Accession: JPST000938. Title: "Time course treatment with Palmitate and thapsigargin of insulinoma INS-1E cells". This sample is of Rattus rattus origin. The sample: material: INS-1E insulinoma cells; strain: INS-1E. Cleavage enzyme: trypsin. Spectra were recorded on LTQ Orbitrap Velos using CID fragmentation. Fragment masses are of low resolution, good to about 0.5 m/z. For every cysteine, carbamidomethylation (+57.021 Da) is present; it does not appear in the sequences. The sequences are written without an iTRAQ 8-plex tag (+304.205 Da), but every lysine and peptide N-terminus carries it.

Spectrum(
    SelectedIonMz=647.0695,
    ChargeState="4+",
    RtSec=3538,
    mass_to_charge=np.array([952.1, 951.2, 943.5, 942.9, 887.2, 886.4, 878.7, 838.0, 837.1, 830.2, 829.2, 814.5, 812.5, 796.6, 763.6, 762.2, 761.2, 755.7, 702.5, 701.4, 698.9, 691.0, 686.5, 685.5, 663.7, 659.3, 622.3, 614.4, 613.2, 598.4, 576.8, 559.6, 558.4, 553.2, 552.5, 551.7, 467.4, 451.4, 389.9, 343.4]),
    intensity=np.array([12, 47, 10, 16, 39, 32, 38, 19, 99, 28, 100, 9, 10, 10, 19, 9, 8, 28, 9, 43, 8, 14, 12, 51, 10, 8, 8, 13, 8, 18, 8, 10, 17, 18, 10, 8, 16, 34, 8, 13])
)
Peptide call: LAEQAERYDEM[Dioxidation]VESM[Oxidation]K, probability 90%
Modified residues: dioxidation on M11 and oxidation on M15
Chemical formula: C94[13C]14H177N27[15N]2O39S2
Calculated monoisotopic mass: 2584.2610 Da
Precursor mass error: -4.7 ppm
Explained intensity: 42%
Bonds covered: 7 of 15
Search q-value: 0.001
Protein: 14-3-3 protein epsilon (Ywhae, P62260)
Location: 13-28
Measured neutral mass: 2584.249 Da
Order not fixed by the main ion series: L1-D9
Labelled peaks: {"y1+": 451.4, "y2+": 598.4, "y3+": 685.5, "y3++": 343.4, "y4+": 814.5, "b9++": 691.0, "b10++": 755.7, "b11++": 837.1, "b12++": 886.4, "b13++": 951.2, "y4-H2O+": 796.6, "y3+ isotope": 686.5}